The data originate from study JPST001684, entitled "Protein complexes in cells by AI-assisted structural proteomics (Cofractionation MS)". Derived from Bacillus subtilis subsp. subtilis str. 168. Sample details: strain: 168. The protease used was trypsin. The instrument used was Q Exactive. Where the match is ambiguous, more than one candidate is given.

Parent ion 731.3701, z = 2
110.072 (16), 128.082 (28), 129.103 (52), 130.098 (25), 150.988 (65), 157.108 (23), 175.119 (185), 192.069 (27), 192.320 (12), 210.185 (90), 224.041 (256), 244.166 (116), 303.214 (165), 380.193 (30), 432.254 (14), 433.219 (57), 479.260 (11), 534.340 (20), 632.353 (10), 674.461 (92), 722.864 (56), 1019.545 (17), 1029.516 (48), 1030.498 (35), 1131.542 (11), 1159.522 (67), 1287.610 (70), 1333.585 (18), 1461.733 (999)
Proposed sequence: RFEPELEEEKR
Est. probability: 90%
PTMs: none
Bonds covered: 4 of 10
Stretches of unproven order: R1-E3, P4-E8
Ions assigned:
- 1461.733: parent+
- 175.119: y1+
- 303.214: y2+
- 1287.610: b10+
- 1159.522: b9+
- 433.219: b3+
- 722.864: parent-NH3++
- 1029.516: y8+
- 1030.498: b8+
- 157.108: y1-H2O+
- 432.254: y3+